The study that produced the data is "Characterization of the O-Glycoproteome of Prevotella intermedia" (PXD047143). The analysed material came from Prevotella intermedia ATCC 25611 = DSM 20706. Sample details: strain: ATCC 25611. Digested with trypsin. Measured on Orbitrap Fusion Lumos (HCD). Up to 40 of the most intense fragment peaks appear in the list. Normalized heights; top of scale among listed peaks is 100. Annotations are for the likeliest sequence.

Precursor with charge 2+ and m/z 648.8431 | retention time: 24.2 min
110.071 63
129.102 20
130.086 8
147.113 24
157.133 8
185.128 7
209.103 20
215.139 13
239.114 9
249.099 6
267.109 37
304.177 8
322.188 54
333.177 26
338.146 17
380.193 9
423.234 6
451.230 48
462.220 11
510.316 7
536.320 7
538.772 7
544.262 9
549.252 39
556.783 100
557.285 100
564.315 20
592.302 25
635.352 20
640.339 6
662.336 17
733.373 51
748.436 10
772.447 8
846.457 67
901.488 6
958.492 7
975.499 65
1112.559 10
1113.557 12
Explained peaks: 147.113 -> y1 +K, 333.177 -> y3 +GE, 462.220 -> y4 +E, 549.252 -> y5 +S, 662.336 -> y6 +I, 733.373 -> y7 +A, 846.457 -> y8 +I, 975.499 -> y9 +E, 1112.559 -> y10 +H, 556.783 -> y10++, 592.302 -> y11++ +A, 185.128 -> b2 +IA, 322.188 -> b3 +H, 451.230 -> b4 +E, 564.315 -> b5 +I, 635.352 -> b6 +A, 748.436 -> b7 +I, 129.102 -> y1-H2O, 130.086 -> y1-NH3, 304.177 -> b3-H2O, 157.133 -> a2, 423.234 -> a4, 536.320 -> a5, 209.103 -> internal AH, 239.114 -> internal HE-CO, 249.099 -> internal HE-H2O, 267.109 -> internal HE, 338.146 -> internal AHE, 380.193 -> internal HEI, 110.071 -> imm. H, 557.285 -> y10++ isotope, 1113.557 -> y10 isotope
Suggested sequence: IAHEIAISEGEK (confidence 99%)
PTMs: none
Calculated mass: 1295.6721 Da
Precursor neutral mass: 1295.672 Da
Cleavage: one end was not made by the enzyme
Order not shown by the fragments: G10-E11